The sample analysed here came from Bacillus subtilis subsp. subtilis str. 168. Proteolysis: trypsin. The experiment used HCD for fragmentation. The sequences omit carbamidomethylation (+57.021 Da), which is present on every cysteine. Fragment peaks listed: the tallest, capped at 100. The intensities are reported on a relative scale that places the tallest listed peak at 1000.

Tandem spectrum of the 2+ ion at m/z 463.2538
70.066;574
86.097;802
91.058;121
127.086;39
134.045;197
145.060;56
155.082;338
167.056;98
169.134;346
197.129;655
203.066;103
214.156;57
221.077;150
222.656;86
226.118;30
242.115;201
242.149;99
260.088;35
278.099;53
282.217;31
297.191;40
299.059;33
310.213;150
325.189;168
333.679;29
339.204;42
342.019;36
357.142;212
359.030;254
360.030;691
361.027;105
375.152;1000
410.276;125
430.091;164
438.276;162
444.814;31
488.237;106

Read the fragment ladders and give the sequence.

Precursor at m/z 463.2538 and 2+, hence neutral mass 924.493 Da.

Start at 19.018 (water plus a proton) and follow the y series from the C-terminus:
y1 134.045: +115.027 = D
y2 221.077: +87.032 = S
y3 278.099: +57.022 = G
y4 375.152: +97.053 = P
y5 488.237: +113.085 = L/I
What remains between the final y ion and the whole peptide (MH+)? 437.26 = an open gap

Starting from a proton (1.007), the b series reads from the N-terminus:
b 242.149: +241.142 = a gap consistent with L/I + Q
b 339.204: +97.055 = P
b 438.276: +99.072 = V

From these steps alone: {241.142}PVLPGSD. I and L are not distinguished.

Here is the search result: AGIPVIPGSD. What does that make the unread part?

AGI accounts for the 241.142 gap (calc. 241.143).
The whole peptide comes to 924.492 Da, against 924.493 measured.

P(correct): 99%
Peaks accounted for:
134.045,y1
221.077,y2
278.099,y3
375.152,y4
488.237,y5
242.149,b3
339.204,b4
438.276,b5
203.066,y2-H2O
260.088,y3-H2O
357.142,y4-H2O
214.156,a3
410.276,a5
127.086,internal PG-CO
145.060,internal GS
155.082,internal PG
169.134,internal PV-CO
197.129,internal PV
242.115,internal PGS
310.213,internal IPV
70.066,imm(P)
86.097,imm(L/I)